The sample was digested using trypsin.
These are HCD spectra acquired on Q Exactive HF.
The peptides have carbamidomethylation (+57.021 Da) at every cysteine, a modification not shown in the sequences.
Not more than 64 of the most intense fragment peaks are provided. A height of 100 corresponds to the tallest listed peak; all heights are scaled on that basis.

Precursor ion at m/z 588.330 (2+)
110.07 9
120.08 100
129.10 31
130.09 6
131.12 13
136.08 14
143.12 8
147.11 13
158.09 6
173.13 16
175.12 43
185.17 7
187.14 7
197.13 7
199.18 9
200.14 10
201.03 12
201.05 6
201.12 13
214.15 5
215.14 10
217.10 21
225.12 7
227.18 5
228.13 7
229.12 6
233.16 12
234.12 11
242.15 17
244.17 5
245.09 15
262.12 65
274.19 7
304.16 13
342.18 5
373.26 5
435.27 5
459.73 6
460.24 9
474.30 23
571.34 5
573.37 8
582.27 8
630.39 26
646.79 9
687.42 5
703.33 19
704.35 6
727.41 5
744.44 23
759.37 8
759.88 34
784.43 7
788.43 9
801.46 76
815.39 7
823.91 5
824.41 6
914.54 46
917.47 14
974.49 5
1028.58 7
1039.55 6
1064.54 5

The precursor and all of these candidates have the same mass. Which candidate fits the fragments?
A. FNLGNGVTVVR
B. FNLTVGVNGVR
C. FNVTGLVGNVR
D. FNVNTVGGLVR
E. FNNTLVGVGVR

Choice A (FNLGNGVTVVR). The b and y ions that match come to 11 for A, 6 for B, 6 for C, 5 for D and 5 for E.

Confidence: very high
Assigned peaks: 175.12 y1 +R; 274.19 y2 +V; 373.26 y3 +V; 474.30 y4 +T; 573.37 y5 +V; 630.39 y6 +G; 744.44 y7 +N; 801.46 y8 +G; 914.54 y9 +L; 1028.58 y10 +N; 262.12 b2 +FN; 158.09 y1-17; 727.41 y7-17; 784.43 y8-17; 245.09 b2-17; 234.12 a2; 173.13 internal VT-28; 200.14 internal NL-28; 201.12 internal VT; 228.13 internal NL; 120.08 immonium F